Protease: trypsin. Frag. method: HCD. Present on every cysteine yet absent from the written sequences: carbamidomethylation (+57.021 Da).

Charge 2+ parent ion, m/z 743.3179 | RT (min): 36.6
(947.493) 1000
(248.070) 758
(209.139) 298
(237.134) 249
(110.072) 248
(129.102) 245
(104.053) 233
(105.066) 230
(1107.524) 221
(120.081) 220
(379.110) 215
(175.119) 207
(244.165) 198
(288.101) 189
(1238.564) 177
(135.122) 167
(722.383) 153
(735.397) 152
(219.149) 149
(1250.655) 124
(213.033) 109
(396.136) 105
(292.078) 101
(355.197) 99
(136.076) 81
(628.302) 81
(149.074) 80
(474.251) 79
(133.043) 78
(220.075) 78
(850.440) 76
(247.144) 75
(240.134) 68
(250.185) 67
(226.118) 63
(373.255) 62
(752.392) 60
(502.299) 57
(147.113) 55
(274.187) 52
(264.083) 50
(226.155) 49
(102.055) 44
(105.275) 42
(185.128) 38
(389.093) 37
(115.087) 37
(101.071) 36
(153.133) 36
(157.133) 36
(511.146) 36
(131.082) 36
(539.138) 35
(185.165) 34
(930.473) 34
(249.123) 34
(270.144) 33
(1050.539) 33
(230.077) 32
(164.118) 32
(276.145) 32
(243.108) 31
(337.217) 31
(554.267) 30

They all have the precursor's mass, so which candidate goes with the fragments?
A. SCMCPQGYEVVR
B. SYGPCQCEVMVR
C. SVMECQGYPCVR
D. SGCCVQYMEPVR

The peptide is SCMCPQGYEVVR (A). Matched ions (b and y): 14 for A, 2 for B, 2 for C and 2 for D.

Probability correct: 99%
Annotation: 175.119: y1, 274.187: y2, 373.255: y3, 502.299: y4, 722.383: y6, 850.440: y7, 947.493: y8, 474.251: y8^2, 1107.524: y9, 554.267: y9^2, 1238.564: y10, 248.070: b2, 379.110: b3, 539.138: b4, 930.473: y8-NH3, 220.075: a2, 511.146: a4, 226.118: internal PQ, 264.083: internal CM-CO, 292.078: internal CM, 101.071: imm Q, 102.055: imm E, 104.053: imm M, 133.043: imm C(cam), 136.076: imm Y